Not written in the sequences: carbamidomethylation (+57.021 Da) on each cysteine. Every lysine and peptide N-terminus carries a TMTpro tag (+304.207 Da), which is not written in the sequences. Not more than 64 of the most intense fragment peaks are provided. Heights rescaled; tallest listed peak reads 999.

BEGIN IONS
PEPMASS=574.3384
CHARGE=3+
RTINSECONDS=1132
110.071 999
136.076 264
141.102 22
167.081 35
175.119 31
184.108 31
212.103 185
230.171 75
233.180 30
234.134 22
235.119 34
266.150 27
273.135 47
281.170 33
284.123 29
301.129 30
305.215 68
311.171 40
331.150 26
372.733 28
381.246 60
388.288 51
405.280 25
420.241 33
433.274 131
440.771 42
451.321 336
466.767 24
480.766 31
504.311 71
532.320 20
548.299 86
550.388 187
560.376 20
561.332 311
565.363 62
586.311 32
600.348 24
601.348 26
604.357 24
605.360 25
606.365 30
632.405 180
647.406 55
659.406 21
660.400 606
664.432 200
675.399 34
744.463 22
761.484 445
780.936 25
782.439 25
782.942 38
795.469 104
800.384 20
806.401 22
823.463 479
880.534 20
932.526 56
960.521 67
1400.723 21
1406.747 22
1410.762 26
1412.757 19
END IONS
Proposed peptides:
1. QAGVYHPNVK, probability 99%
Modifications: only the fixed ones
Elemental formula: C66[13C]14H127N17[15N]4O20
Calculated monoisotopic mass: 1719.9917 Da
Precursor mass error: +0.9 ppm
Share of listed intensity explained: 82%
From protein: Cytosolic 5'-nucleotidase 3A (NT5C3A, Q9H0P0)
Position in protein: 216-225
Taxon: Homo sapiens
Order not fixed by the main ion series: none
Identified fragments:
ion	m/z
imm(H)	110.071
imm(Y)	136.076
internal PN-CO	184.108
internal PN	212.103
internal HP	235.119
internal YH-CO	273.135
internal YH	301.129
intact tag	305.215
internal PNV	311.171
y4-NH3++	372.733
y4++	381.246
a1	405.280
b1	433.274
y1	451.321
b6++	480.766
b2	504.311
y2	550.388
b3	561.332
b8++	586.311
a4	632.405
y3-NH3	647.406
b4	660.400
y3	664.432
y4-NH3	744.463
y4	761.484
a5	795.469
b5	823.463
a6	932.526
b6	960.521

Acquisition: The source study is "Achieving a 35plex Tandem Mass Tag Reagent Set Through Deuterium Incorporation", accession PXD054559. The origin of the sample is Homo sapiens. Sample conditions: material: cells. Digestion was done with trypsin. The experiment used HCD for fragmentation.